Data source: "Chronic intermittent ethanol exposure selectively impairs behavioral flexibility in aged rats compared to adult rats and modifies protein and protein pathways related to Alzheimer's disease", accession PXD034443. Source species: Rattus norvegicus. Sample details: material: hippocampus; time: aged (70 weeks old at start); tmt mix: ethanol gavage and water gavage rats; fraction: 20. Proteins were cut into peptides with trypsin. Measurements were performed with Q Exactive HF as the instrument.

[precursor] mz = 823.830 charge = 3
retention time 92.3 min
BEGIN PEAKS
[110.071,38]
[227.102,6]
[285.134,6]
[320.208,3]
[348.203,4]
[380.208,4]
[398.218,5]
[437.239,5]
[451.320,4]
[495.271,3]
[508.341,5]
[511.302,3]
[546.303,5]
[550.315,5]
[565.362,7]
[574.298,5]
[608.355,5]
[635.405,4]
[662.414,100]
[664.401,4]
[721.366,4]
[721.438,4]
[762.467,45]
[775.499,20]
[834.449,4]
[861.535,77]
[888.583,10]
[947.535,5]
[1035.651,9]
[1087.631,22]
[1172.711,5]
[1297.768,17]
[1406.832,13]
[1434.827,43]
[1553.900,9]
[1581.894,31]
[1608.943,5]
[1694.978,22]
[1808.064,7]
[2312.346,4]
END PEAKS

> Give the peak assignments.
451.320 y1 +K(tmtpro), 508.341 y2 +G, 565.362 y3 +G, 662.414 y4 +P, 775.499 y5 +L, 888.583 y6 +L, 1035.651 y7 +F, 1172.711 y8 +H, 1608.943 y12, 550.315 b3 +(tmtpro)-GTS, 762.467 b5 +IV, 861.535 b6 +V, 1087.631 b8 +PE, 1297.768 b10 +PL, 1434.827 b11 +H, 1581.894 b12 +F, 1694.978 b13 +L, 1808.064 b14 +L, 1406.832 a11, 1553.900 a12, 227.102 internal-PE, 285.134 internal-HF, 348.203 internal-PLH, 398.218 internal-LHF, 437.239 internal-PEPL, 495.271 internal-PLHF, 511.302 internal-LHFL, 574.298 internal-PEPLH, 608.355 internal-PLHFL, 721.366 internal-PEPLHF, 721.438 internal-PLHFLL, 110.071 immonium H

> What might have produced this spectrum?
#1 (tmtpro)-GTSIVVPEPLHFLLPGGK(tmtpro) | very strong

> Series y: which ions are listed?
y1, y2, y3, y4, y5, y6, y7, y8 and y12.

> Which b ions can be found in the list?
b3, b5, b6, b8, b10, b11, b12, b13 and b14.

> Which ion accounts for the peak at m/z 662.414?
The identity of the m/z 662.414 peak is y4: the last 4 residues (PGGK), charge 1+.

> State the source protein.
Ufm1-specific protease 2 (Ufsp2, Q5XIB4), residues 182 to 199.